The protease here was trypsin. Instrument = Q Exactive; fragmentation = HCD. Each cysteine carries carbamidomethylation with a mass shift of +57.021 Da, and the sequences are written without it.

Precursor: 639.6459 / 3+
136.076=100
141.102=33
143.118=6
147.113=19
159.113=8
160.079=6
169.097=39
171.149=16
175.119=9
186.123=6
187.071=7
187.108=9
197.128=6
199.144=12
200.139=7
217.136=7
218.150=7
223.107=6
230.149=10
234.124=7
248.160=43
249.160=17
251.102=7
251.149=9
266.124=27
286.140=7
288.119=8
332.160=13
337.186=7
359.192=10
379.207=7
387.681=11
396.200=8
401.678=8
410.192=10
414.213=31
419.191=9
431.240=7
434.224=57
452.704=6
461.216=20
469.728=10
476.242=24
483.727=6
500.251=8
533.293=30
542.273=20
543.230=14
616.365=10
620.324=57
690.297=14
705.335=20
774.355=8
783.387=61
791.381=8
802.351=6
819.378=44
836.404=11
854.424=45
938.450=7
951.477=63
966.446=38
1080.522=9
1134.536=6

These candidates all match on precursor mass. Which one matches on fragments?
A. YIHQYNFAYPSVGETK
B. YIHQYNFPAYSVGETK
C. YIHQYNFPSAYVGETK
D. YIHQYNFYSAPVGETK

Option B. The counts of b and y ions that match are 15 for A, 17 for B, 14 for C and 13 for D.

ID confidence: 99%
Labelled peaks: y1 147.113; y2 248.160; y4 434.224; y5 533.293; y6 620.324; y7 783.387; y8 854.424; y9 951.477; y9^2 476.242; b3 414.213; b4 542.273; b5 705.335; b6 819.378; b6^2 410.192; b7 966.446; b7^2 483.727; b9 1134.536; y2-18 230.149; y3-18 359.192; b3-18 396.200; b6-17 802.351; b6-17^2 401.678; a2 249.160; a6 791.381; a7 938.450; PA-28 internal 141.102; SV-28 internal 159.113; PA internal 169.097; GE internal 187.071; SV internal 187.108; YS-28 internal 223.107; YS internal 251.102; IH internal 251.149; HQ internal 266.124; VGE internal 286.140; GET internal 288.119; PAY internal 332.160; IHQ internal 379.207; PAYS internal 419.191; HQYN internal 543.230; immonium Y 136.076